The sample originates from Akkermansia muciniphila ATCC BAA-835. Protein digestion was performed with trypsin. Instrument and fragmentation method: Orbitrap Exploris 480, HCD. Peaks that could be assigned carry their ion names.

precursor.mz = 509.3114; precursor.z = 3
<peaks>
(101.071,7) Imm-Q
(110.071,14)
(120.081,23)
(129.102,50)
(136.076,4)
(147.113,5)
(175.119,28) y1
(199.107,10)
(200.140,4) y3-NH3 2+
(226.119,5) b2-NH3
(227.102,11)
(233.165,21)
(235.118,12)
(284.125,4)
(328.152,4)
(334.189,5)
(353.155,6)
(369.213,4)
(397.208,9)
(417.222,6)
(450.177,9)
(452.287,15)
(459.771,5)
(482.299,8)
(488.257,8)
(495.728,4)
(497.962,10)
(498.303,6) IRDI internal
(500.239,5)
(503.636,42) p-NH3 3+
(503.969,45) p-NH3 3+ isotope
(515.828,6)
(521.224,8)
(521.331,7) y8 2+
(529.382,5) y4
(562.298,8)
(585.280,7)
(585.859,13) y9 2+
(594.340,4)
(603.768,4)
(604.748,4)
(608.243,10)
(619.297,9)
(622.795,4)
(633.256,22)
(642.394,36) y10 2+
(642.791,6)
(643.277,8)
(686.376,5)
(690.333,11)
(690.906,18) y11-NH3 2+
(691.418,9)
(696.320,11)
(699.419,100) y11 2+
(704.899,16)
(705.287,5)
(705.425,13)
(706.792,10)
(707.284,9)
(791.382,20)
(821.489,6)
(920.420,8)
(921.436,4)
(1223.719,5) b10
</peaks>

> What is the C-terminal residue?
Residue: arginine (R).

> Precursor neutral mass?
Using (m/z − 1.00728) × 3, the mass is 1524.912 Da.

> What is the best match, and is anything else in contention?
KNLEQIRDILKR
Estimated probability: 0.99